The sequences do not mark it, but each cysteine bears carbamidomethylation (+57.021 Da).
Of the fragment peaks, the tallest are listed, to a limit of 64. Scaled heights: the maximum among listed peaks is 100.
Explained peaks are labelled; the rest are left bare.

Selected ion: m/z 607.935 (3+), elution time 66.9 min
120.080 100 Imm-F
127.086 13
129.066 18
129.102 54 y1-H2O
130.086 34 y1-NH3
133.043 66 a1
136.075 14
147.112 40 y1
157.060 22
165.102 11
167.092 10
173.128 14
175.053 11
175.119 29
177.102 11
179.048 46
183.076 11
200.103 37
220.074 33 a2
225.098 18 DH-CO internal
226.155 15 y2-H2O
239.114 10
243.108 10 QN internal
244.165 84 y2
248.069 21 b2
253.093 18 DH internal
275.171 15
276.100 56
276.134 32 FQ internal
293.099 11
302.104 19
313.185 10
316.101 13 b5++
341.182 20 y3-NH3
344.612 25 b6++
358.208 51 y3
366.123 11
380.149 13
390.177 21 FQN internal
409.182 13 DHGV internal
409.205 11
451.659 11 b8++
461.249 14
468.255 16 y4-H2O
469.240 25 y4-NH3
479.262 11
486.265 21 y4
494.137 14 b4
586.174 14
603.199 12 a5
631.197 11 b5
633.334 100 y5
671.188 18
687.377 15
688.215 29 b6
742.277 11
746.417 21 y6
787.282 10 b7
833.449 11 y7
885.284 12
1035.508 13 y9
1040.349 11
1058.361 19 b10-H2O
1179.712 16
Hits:
#1 CSMDHGVDSSIFQNPK, 99%
Modifications: only the fixed ones; Theoretical neutral mass: 1820.7822 Da; Explained intensity: 65%; Cleavages seen: 13 of 15; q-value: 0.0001; Protein: Activating signal cointegrator 1 complex subunit 1 (ASCC1, Q8N9N2); Protein positions: 189-204; Organism: Homo sapiens; Measured neutral mass: 1820.783 Da

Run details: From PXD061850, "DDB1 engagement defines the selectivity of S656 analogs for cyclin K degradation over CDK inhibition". This one is from Homo sapiens. Sample details: strain: OCI-AML5; material: cells. The protease here was trypsin. Mass spectrometer Q Exactive HF, fragmentation HCD.